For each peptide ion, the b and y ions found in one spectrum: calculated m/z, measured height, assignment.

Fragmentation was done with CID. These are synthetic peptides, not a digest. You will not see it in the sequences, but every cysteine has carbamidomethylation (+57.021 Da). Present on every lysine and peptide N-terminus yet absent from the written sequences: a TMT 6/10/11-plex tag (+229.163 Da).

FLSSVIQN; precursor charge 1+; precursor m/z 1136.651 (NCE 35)
763.455 100.00 <b5>
664.387 71.04 <b4>
577.355 43.43 <b3>
490.323 39.48 <b2>
377.239 21.06 <b1>
760.420 5.26 <y7>
1004.598 2.63 <b7>
647.336 1.32 <y6>

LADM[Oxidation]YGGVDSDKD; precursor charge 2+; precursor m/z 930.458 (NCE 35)
529.318 100.00 <b3>
693.362 64.99 <y4>
1167.555 38.99 <b9>
1331.599 37.99 <y10>
491.303 30.00 <y2>
1021.500 23.00 <y8>
1369.614 17.00 <b11>
808.389 16.00 <y5>
1184.563 14.00 <y9>
863.940 13.00 <b12(2+)>
343.254 11.00 <b1>
414.291 11.00 <b2>
839.417 10.00 <b5>
907.457 9.00 <y6>
964.478 9.00 <y7>
1052.528 9.00 <b8>
1517.663 8.00 <y12>
676.354 7.00 <b4>
1446.626 6.00 <y11>
896.439 5.00 <b6>
606.330 2.00 <y3>
953.460 2.00 <b7>
666.303 1.00 <y10(2+)>
759.335 1.00 <y12(2+)>
1254.587 1.00 <b10>

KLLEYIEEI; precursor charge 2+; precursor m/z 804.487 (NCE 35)
738.939 100.00 <b8(2+)>
674.418 72.02 <b7(2+)>
553.355 37.01 <b5(2+)>
609.897 37.01 <b6(2+)>
471.823 18.01 <b4(2+)>
942.639 8.00 <b4>
1105.702 8.00 <b5>
1218.786 8.00 <b6>
795.377 5.00 <y6>
587.428 4.00 <b1>
1347.829 4.00 <b7>
700.512 3.00 <b2>
813.596 3.00 <b3>